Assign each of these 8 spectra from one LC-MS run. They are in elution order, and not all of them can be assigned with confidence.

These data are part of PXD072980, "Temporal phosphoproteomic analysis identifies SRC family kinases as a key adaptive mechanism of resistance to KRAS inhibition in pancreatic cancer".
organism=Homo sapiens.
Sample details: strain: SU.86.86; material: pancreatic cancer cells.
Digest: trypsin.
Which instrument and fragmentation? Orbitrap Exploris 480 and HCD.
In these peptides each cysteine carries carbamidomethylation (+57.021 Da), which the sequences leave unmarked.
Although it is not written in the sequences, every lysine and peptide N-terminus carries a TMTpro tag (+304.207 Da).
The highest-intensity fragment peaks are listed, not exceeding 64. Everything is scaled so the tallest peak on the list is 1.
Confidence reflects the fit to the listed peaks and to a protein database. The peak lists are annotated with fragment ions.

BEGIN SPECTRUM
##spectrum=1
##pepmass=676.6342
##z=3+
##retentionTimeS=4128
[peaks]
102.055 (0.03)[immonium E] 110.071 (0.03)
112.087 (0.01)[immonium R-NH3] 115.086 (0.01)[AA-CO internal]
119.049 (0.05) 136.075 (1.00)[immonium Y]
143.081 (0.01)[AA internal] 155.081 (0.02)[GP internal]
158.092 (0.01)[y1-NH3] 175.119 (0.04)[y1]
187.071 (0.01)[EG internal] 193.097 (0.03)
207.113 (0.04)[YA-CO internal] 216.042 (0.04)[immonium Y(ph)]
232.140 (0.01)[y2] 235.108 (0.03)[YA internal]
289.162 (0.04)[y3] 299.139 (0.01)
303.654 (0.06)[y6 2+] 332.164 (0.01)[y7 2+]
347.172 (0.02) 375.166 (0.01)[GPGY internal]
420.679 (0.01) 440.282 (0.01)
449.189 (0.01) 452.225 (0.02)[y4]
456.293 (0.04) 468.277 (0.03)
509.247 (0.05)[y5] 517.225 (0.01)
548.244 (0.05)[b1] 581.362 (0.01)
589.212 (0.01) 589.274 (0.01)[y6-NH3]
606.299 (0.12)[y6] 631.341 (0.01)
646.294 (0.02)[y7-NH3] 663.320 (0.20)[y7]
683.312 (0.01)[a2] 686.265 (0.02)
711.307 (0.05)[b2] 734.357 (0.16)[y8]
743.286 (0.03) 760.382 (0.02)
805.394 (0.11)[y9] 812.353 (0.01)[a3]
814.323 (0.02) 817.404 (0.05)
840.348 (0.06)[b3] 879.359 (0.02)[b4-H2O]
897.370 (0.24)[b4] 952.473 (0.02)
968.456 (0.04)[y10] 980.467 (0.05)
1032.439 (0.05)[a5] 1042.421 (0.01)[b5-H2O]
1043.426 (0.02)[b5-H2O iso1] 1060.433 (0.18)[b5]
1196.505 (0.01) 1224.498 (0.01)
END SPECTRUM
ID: Y(+79.97)YEGYYAAGPGYGGR, probability 65%; else YY(+79.97)EGYYAAGPGYGGR, probability 35%
The doubt is over which residue is modified.

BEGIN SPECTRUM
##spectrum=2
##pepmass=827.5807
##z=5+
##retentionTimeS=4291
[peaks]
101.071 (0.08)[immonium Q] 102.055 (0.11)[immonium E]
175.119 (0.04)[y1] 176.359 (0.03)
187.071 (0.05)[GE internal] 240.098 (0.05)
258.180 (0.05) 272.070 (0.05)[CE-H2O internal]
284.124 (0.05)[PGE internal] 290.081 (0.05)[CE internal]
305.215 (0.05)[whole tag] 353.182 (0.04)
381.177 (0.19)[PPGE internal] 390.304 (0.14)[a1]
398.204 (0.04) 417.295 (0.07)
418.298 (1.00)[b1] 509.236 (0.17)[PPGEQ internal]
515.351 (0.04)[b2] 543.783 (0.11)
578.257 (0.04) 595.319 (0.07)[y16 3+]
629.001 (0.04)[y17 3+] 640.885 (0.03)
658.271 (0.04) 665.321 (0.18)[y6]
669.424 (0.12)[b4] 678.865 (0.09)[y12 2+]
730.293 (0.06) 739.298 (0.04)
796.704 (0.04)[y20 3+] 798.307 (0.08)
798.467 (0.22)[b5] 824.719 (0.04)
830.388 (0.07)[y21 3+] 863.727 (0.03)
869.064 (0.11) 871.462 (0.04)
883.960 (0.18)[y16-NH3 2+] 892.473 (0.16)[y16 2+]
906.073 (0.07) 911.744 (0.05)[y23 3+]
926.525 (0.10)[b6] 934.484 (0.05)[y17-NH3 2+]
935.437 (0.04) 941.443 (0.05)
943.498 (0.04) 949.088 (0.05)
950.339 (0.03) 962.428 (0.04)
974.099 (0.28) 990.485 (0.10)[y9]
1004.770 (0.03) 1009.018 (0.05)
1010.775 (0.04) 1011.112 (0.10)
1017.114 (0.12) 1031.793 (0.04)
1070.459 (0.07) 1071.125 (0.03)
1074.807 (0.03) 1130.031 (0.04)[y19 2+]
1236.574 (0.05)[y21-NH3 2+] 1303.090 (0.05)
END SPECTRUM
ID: LPPGEQCEGEEDTEY(+79.97)MTPSSRPLRPLDTSQSSR, probability 65%; else LPPGEQCEGEEDTEYMT(+79.97)PSSRPLRPLDTSQSSR, probability 20%
The doubt is over which residue is modified.

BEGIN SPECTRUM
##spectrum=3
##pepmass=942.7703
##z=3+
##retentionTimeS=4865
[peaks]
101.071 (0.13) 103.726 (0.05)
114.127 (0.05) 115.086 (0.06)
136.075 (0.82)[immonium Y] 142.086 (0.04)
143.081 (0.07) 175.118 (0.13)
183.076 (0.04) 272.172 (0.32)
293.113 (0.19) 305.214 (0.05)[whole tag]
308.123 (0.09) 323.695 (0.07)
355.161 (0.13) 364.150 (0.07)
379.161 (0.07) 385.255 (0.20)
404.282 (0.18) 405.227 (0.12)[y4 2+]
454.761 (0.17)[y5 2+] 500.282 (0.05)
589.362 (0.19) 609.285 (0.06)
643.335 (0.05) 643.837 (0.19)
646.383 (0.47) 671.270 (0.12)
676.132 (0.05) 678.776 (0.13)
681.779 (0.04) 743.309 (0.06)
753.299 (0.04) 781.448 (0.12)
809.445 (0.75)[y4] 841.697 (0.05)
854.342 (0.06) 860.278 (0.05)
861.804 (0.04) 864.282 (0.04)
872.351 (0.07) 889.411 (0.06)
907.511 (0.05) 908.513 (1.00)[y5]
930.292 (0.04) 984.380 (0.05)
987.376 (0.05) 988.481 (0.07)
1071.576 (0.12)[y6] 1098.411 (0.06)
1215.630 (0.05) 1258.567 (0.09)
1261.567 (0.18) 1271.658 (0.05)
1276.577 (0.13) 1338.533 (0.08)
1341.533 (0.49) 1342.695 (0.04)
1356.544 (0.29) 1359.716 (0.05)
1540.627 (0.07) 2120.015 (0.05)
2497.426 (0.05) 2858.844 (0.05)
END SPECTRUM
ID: LCS(+79.97)EPCNRPPCYVPCTK, probability 45%; else LCSEPCNRPPCY(+79.97)VPCTK, probability 15%
The doubt is over which residue is modified.

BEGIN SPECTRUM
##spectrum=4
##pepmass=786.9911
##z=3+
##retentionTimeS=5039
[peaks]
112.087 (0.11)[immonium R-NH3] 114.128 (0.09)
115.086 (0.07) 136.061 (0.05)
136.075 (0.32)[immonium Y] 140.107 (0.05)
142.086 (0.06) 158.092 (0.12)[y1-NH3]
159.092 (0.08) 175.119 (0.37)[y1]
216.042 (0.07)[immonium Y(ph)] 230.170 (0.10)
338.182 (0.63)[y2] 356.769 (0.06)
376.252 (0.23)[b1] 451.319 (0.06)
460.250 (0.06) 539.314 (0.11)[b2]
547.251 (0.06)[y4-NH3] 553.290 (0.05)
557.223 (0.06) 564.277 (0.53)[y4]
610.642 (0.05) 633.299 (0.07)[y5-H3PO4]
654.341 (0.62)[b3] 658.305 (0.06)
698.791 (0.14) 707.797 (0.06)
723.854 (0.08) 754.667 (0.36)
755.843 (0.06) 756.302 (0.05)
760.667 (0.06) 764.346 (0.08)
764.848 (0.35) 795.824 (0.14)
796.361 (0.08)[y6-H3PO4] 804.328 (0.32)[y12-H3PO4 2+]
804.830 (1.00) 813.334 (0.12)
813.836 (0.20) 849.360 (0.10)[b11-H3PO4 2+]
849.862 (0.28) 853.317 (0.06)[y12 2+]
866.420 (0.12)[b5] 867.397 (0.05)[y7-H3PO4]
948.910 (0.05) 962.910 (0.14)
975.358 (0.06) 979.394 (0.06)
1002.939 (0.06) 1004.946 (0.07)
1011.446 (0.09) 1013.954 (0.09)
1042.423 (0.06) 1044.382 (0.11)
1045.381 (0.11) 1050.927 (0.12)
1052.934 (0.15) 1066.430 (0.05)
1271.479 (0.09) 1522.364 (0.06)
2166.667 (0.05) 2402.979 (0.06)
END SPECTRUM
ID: AYDPDY(+79.97)ERAYS(+79.97)PEYR, probability 99%

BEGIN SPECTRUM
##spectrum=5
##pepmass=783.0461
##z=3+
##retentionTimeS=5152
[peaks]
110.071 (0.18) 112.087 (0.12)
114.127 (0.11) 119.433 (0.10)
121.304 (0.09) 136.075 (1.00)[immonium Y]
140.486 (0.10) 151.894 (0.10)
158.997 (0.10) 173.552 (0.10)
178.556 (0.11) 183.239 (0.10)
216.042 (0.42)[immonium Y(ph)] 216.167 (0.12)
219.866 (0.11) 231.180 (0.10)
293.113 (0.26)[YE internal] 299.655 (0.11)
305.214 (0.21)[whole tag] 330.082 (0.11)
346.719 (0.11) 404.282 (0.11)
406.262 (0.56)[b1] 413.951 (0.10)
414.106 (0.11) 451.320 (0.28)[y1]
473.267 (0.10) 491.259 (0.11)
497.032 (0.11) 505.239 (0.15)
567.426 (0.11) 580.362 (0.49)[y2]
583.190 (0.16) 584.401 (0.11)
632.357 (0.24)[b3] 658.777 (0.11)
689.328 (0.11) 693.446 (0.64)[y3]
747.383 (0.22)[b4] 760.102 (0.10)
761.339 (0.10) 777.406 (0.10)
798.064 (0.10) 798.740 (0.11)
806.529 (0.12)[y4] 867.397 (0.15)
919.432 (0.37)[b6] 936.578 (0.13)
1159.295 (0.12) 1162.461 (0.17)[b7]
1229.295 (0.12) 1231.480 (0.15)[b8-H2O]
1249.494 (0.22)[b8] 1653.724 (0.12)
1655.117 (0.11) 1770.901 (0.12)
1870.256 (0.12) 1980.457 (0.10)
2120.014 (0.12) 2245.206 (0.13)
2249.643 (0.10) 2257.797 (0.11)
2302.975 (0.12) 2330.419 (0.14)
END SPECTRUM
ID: TPEDGDY(+79.97)SYEIIEK, probability 99%

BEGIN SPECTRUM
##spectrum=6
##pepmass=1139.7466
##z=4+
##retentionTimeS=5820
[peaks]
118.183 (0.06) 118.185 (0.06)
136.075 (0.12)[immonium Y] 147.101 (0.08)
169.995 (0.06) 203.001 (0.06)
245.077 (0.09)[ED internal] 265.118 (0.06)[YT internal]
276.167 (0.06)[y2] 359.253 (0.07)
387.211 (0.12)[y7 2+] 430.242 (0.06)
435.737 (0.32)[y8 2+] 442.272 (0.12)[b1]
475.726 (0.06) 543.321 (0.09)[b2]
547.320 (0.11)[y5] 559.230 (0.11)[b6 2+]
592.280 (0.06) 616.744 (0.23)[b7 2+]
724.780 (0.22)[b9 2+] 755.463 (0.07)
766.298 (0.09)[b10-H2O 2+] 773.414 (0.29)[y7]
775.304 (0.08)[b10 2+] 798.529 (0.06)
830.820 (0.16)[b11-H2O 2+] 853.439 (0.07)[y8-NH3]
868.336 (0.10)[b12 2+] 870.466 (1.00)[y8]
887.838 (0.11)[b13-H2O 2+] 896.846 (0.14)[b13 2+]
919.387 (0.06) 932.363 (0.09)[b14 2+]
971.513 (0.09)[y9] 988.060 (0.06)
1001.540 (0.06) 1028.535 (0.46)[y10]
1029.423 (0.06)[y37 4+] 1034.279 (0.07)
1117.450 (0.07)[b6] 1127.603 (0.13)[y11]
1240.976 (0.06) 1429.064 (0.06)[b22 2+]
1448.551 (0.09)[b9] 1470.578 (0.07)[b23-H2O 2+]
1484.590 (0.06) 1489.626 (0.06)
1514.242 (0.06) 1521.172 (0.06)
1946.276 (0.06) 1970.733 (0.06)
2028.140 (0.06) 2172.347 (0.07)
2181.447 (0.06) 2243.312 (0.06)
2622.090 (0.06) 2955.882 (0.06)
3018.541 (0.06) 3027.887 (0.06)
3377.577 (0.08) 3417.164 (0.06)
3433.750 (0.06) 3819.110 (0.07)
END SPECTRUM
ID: HTSDY(+79.97)EDTDTEGGAYTDQELDETLNDEVGTPPESAITR, probability 90%

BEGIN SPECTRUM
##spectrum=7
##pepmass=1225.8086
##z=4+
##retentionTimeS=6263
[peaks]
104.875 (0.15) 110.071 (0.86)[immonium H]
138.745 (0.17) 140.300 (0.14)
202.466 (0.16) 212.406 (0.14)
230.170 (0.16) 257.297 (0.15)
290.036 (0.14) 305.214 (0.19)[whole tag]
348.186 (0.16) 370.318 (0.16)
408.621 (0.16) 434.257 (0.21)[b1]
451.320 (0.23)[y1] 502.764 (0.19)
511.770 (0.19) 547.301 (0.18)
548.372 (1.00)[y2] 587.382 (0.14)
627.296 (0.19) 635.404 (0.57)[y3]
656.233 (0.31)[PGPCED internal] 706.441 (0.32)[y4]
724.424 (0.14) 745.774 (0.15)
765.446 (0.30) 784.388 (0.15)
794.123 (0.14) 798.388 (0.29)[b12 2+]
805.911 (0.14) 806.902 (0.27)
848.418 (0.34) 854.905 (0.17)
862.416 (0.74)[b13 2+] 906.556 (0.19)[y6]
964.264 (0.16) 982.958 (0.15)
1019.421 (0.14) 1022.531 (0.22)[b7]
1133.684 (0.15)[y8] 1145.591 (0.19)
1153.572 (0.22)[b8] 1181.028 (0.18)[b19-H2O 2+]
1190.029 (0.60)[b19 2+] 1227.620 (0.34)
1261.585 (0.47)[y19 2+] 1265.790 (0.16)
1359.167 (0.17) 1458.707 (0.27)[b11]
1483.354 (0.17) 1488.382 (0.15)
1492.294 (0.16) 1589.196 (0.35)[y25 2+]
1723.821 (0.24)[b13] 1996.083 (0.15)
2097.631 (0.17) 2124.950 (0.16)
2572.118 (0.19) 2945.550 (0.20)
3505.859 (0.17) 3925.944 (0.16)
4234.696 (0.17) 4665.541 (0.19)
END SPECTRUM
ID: ESLATSEMSAFHQPGPCEDPSCLTHGDYY(+79.97)DNLSLASPK, probability 50%; else ESLATSEMSAFHQPGPCEDPSCLTHGDY(+79.97)YDNLSLASPK, probability 35%
The doubt is over which residue is modified.

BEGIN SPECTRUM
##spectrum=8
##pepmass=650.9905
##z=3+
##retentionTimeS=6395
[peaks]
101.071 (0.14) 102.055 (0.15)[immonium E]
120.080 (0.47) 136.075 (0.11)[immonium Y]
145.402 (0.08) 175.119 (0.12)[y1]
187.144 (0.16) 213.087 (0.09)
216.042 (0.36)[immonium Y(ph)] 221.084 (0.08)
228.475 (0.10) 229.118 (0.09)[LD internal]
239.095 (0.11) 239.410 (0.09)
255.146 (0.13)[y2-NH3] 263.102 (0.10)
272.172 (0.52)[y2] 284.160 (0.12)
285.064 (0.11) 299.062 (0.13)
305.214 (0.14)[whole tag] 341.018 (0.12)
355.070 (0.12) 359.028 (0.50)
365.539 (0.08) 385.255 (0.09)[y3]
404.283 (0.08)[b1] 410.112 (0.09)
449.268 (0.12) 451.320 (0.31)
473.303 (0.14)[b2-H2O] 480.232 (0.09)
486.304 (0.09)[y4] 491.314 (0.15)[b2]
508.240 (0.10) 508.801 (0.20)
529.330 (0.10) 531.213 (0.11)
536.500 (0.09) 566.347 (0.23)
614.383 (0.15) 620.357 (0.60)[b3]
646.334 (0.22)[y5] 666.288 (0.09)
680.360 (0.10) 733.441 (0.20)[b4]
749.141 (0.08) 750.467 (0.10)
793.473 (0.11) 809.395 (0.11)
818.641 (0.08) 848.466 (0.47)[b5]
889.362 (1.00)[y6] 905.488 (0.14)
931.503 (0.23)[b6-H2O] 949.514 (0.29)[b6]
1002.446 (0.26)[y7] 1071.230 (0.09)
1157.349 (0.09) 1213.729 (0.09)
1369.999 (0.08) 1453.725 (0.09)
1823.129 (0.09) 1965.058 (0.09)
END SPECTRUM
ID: VSELDTIY(+79.97)CTLPR, probability 99%